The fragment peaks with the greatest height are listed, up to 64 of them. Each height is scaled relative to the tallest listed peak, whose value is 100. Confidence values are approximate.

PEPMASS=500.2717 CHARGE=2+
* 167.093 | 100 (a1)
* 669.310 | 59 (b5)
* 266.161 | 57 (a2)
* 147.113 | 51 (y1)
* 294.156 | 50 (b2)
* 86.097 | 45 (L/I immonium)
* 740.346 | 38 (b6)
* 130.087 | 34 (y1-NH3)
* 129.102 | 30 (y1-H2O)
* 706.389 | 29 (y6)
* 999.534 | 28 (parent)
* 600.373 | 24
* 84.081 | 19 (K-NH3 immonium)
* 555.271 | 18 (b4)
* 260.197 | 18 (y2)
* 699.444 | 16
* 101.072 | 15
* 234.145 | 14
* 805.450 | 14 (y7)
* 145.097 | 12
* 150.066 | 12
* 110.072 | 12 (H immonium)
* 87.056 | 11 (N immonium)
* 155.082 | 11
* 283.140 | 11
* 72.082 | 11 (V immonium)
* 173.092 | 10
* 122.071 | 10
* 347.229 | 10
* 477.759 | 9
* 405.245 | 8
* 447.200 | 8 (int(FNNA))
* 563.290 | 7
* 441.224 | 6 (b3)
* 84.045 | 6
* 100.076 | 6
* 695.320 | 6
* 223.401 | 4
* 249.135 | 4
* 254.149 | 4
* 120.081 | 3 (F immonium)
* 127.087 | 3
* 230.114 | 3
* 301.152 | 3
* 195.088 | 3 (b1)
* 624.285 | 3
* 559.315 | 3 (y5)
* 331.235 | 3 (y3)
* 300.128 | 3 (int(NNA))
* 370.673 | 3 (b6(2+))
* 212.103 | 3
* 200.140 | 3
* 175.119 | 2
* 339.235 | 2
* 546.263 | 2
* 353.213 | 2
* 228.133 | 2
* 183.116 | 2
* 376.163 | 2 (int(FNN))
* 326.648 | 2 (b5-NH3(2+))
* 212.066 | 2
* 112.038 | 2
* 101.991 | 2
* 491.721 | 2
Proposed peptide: (+57.02)-HVFNNAIK
How sure: 75%
Runners-up: H(+57.02)VFNNAIK (10%)
The fragments leave the site open.

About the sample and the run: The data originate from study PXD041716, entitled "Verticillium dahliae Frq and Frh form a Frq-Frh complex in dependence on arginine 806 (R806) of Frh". Species of origin: Verticillium dahliae JR2. Mycelia grown 2 days in simulated xylem medium in light; GFP-trap pull-down; chloroform-methanol extraction; trypsin digestion with RapiGest; StageTip cleanup; LC-MS/MS on Q Exactive HF (HCD); MaxQuant/Perseus label-free analysis. Sample conditions: strain: JR2; material: mycelium; medium: simulated xylem medium; time: 2 days; extract: GFP pull-down eluate. Peptides were produced with trypsin as the protease. Acquired on Q Exactive HF. The peak lists were processed by MaxQuant, which moves fragments of known charge to their 1+ m/z.